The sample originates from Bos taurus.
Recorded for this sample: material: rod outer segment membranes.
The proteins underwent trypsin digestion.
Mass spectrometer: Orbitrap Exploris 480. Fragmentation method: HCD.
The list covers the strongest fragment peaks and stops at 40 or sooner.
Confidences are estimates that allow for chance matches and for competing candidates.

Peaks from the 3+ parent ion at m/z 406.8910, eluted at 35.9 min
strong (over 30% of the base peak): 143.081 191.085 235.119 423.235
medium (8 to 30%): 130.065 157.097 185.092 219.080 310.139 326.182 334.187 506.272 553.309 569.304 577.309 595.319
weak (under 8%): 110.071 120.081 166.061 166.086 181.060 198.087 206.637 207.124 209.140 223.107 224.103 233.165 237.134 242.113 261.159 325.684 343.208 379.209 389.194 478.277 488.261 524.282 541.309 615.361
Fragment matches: y5 (553.309) | y6++ (325.684) | b3 (343.208) | b5 (569.304) | b2-NH3++ (120.081) | b3-NH3 (326.182) | b4-NH3 (423.235) | a5 (541.309)
Candidate peptides: {"RVSPEPPSPPR": 0.90}
Modifications: none | Chemical formula: C53H87N17O16 | Theoretical neutral mass: 1217.6517 Da | Precursor mass error: -0.4 ppm | Matched intensity: 19% | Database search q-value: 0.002 | Protein: Ankyrin repeat domain 33B (ANKRD33B, E1BQ20) | Measured neutral mass: 1217.651 Da | Order not fixed by the main ion series: R1-S3, P4-E5, P7-R11